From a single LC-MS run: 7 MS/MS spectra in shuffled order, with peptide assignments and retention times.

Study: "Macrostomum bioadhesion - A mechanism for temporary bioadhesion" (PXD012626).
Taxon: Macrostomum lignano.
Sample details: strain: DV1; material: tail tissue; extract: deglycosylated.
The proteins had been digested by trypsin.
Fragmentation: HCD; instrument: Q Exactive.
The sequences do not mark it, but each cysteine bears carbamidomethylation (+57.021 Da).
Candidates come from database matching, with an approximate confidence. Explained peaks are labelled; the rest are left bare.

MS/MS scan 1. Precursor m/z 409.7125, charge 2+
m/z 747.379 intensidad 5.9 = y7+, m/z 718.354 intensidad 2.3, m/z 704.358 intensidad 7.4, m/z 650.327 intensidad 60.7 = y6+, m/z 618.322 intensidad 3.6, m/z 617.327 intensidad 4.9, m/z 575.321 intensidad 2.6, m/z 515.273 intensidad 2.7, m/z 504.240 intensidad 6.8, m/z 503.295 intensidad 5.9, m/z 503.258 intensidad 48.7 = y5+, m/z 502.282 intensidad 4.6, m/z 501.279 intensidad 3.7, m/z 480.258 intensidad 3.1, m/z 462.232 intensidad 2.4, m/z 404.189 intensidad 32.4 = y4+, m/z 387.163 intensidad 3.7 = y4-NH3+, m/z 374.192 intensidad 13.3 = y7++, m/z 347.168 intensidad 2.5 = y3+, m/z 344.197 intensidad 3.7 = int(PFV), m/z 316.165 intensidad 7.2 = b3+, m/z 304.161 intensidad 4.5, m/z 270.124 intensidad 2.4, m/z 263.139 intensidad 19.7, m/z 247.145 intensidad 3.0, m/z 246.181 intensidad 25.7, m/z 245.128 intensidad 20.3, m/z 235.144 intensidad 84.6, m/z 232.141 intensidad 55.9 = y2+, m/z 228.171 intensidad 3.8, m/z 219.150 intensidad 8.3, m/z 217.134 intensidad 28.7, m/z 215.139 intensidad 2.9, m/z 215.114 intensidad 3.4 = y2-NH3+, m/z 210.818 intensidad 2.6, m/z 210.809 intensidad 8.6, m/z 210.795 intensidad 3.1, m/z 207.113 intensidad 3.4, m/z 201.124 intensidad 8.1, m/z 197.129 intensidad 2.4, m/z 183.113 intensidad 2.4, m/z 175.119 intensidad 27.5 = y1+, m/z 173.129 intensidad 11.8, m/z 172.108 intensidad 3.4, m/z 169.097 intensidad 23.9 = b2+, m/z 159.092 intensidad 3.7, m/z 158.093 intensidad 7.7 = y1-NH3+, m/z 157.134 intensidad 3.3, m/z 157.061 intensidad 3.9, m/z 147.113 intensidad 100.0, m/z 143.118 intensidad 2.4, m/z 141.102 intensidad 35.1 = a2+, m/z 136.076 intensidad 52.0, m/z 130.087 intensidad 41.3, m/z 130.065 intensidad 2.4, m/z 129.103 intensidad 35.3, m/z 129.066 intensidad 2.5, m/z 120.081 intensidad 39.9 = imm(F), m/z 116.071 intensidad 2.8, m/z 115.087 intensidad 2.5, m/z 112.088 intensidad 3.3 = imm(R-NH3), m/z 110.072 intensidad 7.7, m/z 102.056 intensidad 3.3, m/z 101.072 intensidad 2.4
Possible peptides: {"APFVGDGR": "99%"}
RT: 25.5 min

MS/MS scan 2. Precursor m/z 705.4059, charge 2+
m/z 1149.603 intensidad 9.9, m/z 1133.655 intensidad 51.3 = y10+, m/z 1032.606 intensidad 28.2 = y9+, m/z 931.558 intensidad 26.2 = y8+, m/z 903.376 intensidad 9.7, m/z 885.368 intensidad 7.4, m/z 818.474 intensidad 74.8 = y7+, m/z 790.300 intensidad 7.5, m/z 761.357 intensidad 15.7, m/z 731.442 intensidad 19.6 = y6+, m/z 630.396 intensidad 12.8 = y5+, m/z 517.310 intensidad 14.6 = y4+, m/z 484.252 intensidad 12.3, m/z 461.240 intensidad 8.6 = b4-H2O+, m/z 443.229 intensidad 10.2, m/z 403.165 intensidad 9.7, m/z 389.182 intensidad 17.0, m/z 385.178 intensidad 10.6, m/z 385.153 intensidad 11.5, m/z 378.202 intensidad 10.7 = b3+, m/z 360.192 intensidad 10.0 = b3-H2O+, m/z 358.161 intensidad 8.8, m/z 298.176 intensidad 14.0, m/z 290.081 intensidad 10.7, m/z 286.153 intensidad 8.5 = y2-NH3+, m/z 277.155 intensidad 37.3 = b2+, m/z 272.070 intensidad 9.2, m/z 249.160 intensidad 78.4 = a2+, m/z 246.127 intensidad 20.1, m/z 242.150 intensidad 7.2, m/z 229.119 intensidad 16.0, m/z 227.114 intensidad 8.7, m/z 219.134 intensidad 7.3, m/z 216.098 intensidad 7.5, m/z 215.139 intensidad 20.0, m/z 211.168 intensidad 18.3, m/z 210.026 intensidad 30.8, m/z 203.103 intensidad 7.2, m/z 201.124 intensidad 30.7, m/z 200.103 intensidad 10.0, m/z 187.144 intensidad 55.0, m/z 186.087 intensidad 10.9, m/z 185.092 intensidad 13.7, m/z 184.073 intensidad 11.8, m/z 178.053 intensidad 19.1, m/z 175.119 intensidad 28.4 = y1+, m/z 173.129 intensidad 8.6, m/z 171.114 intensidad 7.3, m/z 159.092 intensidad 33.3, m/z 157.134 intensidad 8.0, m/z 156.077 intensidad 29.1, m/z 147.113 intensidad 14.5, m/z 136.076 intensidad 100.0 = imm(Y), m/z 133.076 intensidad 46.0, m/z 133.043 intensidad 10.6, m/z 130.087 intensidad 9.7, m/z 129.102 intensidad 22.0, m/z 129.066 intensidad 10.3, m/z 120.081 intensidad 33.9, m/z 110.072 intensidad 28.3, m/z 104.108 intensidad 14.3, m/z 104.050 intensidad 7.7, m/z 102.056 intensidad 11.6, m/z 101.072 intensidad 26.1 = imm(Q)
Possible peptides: {"YLTTLSTLTIQR": "99%"}
RT: 45.4 min

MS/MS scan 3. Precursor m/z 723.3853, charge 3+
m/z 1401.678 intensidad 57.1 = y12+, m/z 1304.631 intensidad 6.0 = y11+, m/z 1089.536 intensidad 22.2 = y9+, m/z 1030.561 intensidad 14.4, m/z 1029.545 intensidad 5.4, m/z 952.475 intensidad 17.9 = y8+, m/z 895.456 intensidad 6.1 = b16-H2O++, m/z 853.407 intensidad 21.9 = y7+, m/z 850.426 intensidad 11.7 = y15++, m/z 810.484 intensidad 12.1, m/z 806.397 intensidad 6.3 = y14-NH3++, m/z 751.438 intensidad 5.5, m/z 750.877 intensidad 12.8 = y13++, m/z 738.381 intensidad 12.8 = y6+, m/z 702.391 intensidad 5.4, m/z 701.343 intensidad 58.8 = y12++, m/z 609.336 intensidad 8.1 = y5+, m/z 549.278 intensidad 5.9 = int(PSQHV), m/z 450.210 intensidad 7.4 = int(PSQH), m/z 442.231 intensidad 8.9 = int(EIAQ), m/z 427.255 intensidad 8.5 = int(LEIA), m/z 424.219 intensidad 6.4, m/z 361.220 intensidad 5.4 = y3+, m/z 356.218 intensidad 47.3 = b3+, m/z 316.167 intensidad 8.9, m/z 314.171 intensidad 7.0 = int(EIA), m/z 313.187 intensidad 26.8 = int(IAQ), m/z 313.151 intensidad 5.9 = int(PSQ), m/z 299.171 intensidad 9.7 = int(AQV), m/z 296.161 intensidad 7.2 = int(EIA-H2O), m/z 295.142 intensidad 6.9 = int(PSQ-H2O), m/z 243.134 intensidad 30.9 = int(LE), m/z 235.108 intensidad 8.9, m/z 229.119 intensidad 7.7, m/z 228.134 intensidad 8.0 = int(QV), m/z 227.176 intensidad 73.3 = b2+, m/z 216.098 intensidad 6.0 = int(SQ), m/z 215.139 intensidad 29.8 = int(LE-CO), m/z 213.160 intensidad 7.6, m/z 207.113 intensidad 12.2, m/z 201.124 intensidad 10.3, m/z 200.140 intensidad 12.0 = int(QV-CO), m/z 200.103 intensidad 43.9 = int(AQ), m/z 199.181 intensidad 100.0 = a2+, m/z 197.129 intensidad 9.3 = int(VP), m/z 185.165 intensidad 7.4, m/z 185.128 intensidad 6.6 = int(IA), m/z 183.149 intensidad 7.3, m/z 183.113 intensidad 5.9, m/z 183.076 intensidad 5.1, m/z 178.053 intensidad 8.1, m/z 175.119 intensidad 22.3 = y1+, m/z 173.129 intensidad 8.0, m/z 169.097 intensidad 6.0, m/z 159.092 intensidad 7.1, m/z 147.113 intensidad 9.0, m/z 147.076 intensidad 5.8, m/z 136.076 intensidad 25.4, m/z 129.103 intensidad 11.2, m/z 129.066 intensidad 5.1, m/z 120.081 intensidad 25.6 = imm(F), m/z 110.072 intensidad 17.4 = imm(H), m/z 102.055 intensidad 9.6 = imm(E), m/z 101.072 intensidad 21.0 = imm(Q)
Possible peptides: {"LLEIAQVPSQHVDEFTSVR": "99%"}
RT: 44.9 min

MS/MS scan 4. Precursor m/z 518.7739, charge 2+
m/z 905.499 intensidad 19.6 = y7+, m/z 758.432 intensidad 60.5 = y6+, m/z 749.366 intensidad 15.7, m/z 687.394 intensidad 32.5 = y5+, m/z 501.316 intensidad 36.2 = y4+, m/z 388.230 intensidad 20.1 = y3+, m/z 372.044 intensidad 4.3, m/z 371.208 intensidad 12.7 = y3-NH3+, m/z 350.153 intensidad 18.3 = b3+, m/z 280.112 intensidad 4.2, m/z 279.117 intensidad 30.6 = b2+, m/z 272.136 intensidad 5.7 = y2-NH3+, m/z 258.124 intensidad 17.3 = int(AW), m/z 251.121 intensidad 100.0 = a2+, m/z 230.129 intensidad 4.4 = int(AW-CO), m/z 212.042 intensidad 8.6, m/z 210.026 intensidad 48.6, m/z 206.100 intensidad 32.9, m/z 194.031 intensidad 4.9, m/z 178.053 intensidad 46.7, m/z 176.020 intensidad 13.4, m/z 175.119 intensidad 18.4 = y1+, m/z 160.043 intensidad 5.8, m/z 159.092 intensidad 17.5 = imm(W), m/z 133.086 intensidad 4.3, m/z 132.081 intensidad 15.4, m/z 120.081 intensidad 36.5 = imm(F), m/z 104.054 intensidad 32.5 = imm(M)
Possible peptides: {"MFAWLVNR": "99%"}
RT: 50.9 min

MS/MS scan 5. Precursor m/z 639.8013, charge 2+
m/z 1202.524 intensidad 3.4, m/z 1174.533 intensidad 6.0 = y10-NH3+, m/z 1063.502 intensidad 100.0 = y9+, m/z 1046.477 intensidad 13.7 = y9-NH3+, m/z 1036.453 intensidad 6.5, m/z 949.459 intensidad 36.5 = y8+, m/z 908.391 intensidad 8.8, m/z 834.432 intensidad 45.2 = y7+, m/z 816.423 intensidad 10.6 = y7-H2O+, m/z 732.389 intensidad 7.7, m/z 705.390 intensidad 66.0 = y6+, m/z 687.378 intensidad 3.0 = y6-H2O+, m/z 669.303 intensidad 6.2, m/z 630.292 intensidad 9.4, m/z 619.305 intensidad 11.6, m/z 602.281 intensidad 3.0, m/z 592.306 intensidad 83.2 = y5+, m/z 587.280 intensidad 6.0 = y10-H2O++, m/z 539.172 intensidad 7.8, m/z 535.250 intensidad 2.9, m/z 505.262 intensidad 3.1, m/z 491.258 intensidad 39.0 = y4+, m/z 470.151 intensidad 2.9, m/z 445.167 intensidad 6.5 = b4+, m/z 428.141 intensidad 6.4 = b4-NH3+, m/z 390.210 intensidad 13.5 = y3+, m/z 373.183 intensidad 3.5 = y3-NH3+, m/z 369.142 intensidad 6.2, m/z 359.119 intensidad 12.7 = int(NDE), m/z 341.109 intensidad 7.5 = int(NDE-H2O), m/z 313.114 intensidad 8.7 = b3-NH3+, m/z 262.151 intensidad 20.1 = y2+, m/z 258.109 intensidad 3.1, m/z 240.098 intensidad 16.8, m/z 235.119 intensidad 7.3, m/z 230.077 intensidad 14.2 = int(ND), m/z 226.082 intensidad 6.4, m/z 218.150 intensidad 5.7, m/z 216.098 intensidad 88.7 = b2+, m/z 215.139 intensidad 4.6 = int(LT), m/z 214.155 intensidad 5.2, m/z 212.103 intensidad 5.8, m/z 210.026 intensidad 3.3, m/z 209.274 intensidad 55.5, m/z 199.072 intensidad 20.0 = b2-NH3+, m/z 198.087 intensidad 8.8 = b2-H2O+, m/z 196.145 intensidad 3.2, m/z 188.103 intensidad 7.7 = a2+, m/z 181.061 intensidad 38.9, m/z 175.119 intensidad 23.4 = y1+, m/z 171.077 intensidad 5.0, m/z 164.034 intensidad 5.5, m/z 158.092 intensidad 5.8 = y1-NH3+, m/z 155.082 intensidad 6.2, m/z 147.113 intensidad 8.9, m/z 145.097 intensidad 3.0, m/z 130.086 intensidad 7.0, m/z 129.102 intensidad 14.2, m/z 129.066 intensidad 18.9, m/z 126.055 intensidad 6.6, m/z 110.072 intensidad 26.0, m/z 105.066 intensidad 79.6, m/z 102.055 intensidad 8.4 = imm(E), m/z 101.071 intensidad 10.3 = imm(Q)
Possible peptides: {"SQNDELTTQSR": "99%"}
RT: 19.8 min

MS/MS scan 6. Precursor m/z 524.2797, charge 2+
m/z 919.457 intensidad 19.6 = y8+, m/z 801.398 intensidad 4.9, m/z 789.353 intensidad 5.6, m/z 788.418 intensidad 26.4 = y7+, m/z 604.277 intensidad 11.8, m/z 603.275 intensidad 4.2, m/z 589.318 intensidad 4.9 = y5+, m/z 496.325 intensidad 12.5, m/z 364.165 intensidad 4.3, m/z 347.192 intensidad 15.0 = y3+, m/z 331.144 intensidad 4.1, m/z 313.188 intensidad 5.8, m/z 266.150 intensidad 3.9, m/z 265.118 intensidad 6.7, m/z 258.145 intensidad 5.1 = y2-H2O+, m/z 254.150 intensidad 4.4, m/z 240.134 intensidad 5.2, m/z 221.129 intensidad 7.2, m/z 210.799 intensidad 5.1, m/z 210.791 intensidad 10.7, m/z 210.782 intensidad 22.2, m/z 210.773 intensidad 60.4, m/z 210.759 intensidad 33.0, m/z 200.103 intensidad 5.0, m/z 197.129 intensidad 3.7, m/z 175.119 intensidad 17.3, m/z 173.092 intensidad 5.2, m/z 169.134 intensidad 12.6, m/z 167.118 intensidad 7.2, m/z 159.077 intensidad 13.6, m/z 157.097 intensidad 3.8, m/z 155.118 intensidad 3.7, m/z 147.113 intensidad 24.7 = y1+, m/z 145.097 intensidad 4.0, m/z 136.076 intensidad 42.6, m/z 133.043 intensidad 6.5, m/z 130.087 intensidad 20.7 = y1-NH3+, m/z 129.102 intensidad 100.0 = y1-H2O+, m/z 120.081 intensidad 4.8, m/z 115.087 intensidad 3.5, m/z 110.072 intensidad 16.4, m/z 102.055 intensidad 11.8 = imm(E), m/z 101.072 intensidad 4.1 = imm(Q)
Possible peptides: {"KMAQLEAEK": "99%"}
RT: 19.7 min

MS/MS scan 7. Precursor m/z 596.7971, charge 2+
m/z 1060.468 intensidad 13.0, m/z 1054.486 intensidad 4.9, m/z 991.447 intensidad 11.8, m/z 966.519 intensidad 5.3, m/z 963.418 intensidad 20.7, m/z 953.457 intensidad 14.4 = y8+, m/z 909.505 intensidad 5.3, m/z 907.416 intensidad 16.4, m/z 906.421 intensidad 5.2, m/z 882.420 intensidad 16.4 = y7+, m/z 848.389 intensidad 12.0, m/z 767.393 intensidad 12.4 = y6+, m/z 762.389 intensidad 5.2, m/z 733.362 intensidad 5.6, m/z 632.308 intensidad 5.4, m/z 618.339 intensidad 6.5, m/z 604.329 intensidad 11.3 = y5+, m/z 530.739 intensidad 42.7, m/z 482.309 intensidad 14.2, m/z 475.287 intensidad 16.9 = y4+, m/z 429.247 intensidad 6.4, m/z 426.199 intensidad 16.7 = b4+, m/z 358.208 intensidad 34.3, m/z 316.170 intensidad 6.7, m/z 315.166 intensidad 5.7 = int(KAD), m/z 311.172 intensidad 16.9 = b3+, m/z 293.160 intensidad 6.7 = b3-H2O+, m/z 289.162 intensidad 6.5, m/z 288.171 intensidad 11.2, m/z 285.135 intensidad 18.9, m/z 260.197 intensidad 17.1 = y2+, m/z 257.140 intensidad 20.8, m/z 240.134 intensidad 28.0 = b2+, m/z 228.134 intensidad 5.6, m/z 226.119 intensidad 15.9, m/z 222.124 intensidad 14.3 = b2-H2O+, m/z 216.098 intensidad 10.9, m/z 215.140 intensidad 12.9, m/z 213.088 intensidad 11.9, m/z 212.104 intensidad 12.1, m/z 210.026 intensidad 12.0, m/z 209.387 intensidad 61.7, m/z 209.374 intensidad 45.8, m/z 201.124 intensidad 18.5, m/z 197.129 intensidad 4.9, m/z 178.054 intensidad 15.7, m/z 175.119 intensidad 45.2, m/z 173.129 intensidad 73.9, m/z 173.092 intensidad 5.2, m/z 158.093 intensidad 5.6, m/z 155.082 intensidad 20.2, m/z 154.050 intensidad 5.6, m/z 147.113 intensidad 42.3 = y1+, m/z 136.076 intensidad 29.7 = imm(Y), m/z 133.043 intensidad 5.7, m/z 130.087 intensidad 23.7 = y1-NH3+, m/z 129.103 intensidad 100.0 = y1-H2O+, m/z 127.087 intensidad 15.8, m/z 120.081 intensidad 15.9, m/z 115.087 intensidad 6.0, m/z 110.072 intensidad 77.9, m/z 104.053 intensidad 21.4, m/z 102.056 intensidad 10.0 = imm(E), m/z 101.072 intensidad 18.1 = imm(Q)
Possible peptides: {"(-17.03)-QKADYESQIK": "99%"}
RT: 25.3 min